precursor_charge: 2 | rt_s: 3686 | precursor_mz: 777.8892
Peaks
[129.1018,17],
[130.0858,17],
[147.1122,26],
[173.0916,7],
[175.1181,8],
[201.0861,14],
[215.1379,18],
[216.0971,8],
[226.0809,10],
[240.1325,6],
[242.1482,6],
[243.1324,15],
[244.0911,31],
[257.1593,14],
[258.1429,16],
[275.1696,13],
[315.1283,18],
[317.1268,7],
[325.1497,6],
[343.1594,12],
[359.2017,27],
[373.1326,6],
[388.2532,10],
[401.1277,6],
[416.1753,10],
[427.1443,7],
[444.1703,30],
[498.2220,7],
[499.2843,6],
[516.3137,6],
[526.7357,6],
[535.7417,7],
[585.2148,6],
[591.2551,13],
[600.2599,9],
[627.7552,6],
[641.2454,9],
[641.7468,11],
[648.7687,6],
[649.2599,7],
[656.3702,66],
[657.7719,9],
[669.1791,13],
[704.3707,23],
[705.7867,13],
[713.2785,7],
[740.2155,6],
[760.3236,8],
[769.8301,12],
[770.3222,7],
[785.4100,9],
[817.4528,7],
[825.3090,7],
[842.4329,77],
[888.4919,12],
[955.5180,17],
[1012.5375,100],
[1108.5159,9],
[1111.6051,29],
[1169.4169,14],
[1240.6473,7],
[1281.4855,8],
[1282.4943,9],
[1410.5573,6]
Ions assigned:
* 173.0916 = a2
* 175.1181 = y1
* 201.0861 = b2
* 216.0971 = int EN-CO
* 226.0809 = int EN-H2O
* 244.0911 = int EN
* 315.1283 = b3
* 325.1497 = int NEV-H2O
* 343.1594 = int NEV
* 359.2017 = y3
* 373.1326 = int ENE
* 416.1753 = a4
* 427.1443 = b4-NH3
* 444.1703 = b4
* 600.2599 = b6
* 656.3702 = y6
* 785.4100 = y7
* 842.4329 = y8
* 955.5180 = y9
* 1012.5375 = y10
* 1111.6051 = y11
* 1240.6473 = y12
Best candidate: AENEVGIGEPSLPSR
Match probability: 99%
Other contenders: -
Mods: none
Molecular formula: C65H107N19O25
Matched intensity: 54%
Bonds covered: 10 of 14
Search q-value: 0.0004
Source protein: Titin (Ttn, A2ASS6)
Position in protein: 20261-20275
Protein's organism: Mus musculus
Observed mass: 1553.764 Da
Residues whose order the peaks leave open: A1-E2, P10-L12, P13-S14

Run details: The sample originates from Mus musculus. Protease: trypsin. Peptides were fragmented with HCD and the spectra were recorded on Q Exactive HF.